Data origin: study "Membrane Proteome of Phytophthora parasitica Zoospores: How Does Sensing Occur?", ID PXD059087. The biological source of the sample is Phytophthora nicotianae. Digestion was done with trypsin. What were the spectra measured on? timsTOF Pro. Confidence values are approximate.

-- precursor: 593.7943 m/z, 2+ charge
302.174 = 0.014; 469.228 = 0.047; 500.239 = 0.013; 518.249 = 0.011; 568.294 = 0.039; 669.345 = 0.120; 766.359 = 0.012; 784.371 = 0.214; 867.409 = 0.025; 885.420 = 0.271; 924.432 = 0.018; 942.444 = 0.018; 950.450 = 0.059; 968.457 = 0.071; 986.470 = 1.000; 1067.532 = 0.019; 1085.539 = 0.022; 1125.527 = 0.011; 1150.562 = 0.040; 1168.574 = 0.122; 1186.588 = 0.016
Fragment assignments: 986.470 y(8), 885.420 y(7), 784.371 y(6), 669.345 y(5), 968.457 y(8)-H2O, 469.228 y(3), 568.294 y(4), 867.409 y(7)-H2O, 1085.539 y(9), 1067.532 y(9)-H2O, 1186.588 prec, 302.174 b(3), 500.239 b(5)-H2O, 766.359 y(6)-H2O, 518.249 b(5)
Assignment: TVTTDTVYMR, 0.99
Modified residues: none | Chemical formula: C50H83N13O18S | Precursor error: +3.4 ppm | Share of listed intensity explained: 88% | Bonds covered: 7 of 9 | Order not shown by the fragments: Y8-R10